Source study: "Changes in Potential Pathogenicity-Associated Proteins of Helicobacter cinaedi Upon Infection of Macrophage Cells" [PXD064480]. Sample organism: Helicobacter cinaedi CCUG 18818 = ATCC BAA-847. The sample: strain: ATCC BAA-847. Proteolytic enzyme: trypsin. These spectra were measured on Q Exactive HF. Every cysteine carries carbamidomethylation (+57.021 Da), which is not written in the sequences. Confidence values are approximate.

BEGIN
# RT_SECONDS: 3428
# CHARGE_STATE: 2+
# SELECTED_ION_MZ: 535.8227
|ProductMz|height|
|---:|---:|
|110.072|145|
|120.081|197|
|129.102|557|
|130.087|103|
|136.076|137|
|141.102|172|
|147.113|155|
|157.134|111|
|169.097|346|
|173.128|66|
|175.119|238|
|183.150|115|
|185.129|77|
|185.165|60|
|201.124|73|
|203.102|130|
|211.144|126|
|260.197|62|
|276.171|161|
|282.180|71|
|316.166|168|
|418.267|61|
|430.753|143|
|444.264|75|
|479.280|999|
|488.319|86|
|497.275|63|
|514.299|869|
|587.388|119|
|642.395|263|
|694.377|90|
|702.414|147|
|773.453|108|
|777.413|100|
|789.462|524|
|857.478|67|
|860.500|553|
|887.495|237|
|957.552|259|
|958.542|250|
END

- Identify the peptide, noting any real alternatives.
  - IPAFKPIER	0.99

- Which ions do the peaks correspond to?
  175.119 → y_1
514.299 → y_4
642.395 → y_5
789.462 → y_6
860.500 → y_7
430.753 → y_7²⁺
957.552 → y_8
479.280 → y_8²⁺
211.144 → b_2
282.180 → b_3
497.275 → y_4-NH3
183.150 → a_2
141.102 → int PA-CO
169.097 → int PA
276.171 → int FK
316.166 → int PAF
444.264 → int PAFK
120.081 → imm(F)
Probably co-isolated: IANADVVITR/2 at m/z 536.31, with b_2 185.129, y_4 488.319, y_5 587.388, y_6 702.414, y_7 773.453, y_8 887.495